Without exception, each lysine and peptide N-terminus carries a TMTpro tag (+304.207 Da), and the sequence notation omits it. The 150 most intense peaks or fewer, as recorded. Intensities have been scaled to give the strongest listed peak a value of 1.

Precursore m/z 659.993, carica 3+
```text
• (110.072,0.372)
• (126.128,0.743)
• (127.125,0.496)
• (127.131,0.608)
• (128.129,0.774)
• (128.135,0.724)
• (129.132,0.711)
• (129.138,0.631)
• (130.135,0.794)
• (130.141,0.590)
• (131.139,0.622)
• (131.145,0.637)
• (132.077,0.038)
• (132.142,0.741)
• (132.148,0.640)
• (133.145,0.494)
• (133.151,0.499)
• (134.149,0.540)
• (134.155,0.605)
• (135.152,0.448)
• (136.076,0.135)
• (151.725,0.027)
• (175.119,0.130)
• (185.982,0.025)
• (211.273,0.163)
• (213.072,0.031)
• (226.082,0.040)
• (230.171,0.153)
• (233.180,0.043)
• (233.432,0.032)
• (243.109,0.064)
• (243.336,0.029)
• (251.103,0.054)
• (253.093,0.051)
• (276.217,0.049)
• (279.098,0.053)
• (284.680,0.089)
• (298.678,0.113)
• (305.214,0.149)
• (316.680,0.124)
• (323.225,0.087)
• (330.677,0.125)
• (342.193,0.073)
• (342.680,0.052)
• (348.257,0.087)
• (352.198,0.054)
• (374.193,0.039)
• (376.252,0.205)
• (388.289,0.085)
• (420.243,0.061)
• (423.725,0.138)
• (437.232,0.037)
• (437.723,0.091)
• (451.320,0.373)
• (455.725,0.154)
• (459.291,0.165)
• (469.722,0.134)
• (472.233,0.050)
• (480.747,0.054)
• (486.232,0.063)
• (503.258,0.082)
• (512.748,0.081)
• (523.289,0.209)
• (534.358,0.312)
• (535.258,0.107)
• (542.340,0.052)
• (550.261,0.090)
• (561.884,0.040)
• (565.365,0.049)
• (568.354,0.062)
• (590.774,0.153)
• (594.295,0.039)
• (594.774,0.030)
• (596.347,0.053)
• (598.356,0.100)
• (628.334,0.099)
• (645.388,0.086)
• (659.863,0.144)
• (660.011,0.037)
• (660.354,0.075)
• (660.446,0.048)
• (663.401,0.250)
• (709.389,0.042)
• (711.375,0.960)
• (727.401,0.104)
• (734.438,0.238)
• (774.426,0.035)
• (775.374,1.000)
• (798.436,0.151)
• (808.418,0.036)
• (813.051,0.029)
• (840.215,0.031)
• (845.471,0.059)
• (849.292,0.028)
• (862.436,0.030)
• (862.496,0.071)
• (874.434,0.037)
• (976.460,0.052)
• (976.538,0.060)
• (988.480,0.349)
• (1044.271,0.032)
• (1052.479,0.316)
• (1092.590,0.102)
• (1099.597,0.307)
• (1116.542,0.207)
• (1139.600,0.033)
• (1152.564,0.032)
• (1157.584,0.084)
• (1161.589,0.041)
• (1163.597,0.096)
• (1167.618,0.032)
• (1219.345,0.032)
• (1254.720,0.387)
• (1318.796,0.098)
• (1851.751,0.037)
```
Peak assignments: y1 +K (451.32), y2 +M[Oxidation] (598.36), y3 +E (727.40), y4 +A (798.44), b1 +A (376.25), b2 +M[Oxidation] (523.29), b3 2+ +H (330.68), b4 +D (775.37), b5 2+ +Y (469.72), b6 +N (1052.48), b7 2+ +Q (590.77), y2-CH4SO (534.36), y3-CH4SO (663.40), y3-H2O (709.39), y4-CH4SO (734.44), y5-CH4SO (862.50), y6-CH4SO (976.54), y7-CH4SO (1139.60), b2-CH4SO (459.29), b3-CH4SO (596.35), b4-CH4SO (711.38), b5-CH4SO (874.43), b6-CH4SO (988.48), b7-CH4SO (1116.54), a1 (348.26), H immonium (110.07), Y immonium (136.08), whole tag (305.21), reporter (126.13), reporter (127.13), reporter (127.13), reporter (128.13), reporter (128.14), reporter (129.13), reporter (129.14), reporter (130.14), reporter (130.14), reporter (131.14), reporter (131.15), reporter (132.14), reporter (132.15), reporter (133.15), reporter (133.15), reporter (134.15), reporter (134.16), reporter (135.15)
Plausible peptides:
- AM[Oxidation]HDYNQAEM[Oxidation]K (confidence 99%)
Intensity explained: 78%; Bonds covered: 10 of 10; Taxon: Homo sapiens; Precursor neutral mass: 1976.957 Da

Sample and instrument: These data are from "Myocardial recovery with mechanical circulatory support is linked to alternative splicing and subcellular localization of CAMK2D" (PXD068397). Source organism: Homo sapiens. Protein cleavage by trypsin. Spectra were acquired on Q Exactive HF-X. Charge deconvolution was applied to those fragments whose charge was readable.